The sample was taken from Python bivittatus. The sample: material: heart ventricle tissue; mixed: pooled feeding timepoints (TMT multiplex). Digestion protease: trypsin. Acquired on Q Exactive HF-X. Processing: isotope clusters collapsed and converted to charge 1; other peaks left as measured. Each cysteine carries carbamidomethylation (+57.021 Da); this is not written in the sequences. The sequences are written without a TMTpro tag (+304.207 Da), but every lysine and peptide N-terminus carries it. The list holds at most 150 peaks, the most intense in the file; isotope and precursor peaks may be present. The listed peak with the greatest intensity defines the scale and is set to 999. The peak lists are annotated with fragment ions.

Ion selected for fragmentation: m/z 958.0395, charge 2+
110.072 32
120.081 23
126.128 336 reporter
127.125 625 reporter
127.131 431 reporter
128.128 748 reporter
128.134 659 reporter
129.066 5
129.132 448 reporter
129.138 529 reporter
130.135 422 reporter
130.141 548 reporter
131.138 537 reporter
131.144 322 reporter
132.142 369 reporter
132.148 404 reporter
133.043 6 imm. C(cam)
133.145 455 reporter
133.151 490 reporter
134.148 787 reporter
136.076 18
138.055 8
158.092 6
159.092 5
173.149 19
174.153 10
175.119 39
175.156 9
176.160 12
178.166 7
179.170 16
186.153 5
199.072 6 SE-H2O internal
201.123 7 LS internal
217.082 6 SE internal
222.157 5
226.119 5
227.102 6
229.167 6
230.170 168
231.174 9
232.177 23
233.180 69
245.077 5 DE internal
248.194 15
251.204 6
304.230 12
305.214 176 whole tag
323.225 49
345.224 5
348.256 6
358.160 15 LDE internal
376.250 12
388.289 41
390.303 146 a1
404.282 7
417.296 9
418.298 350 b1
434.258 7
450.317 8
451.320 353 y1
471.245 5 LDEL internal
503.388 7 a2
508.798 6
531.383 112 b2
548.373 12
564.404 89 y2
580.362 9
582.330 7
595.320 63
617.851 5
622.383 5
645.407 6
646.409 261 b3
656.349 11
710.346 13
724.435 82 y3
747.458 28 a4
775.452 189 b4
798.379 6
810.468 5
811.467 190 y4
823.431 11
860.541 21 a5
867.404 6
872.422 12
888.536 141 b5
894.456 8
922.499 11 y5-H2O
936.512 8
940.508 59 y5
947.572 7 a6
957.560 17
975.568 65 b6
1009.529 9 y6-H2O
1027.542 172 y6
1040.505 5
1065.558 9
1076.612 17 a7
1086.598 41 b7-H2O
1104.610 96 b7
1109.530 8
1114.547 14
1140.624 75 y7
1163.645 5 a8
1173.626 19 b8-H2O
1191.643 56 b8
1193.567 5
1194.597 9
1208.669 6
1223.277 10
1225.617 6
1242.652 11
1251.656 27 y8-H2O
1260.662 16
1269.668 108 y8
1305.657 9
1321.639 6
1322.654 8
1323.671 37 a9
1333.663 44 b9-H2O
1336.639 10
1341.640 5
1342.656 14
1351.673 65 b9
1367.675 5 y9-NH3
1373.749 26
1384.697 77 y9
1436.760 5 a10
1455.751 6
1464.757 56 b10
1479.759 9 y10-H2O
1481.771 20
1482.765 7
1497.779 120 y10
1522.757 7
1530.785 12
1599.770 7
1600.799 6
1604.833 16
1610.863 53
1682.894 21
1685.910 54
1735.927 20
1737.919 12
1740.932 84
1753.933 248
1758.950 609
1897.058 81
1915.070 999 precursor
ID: ILDELSESCIK, high
Modifications: only the fixed ones
Molecular formula: C71[13C]14H145N15[15N]4O27S
Monoisotopic mass: 1914.0629 Da
Error: +0.8 ppm
Intensity explained: 84%
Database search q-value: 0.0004
Order not shown by the fragments: none